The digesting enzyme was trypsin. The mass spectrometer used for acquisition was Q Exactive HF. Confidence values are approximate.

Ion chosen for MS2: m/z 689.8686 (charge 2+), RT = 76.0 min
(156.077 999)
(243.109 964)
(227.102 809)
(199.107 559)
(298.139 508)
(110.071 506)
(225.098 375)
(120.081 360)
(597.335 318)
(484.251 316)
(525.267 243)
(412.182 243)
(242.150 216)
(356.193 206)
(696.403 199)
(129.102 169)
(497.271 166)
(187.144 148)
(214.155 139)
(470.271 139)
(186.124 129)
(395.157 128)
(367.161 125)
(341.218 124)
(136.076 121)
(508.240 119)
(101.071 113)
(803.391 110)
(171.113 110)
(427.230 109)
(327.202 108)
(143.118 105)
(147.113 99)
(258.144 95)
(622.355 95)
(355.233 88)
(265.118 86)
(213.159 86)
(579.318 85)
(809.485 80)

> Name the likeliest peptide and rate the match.
  ASPEANLVLGAISH, probability 99%

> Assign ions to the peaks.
{"110.071": "imm(H)", "143.118": "internal LG-CO", "156.077": "y1", "171.113": "internal LG", "199.107": "internal PE-CO", "213.159": "internal LV", "225.098": "y2-H2O", "227.102": "internal PE", "242.150": "internal LGA", "243.109": "y2", "298.139": "internal PEA", "327.202": "internal NLV", "341.218": "internal VLGA", "355.233": "internal LGAI", "356.193": "y3", "367.161": "b4-H2O", "412.182": "internal PEAN", "427.230": "y4", "484.251": "y5", "525.267": "internal PEANL", "597.335": "y6", "696.403": "y7", "809.485": "y8"}

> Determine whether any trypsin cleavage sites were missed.
Zero.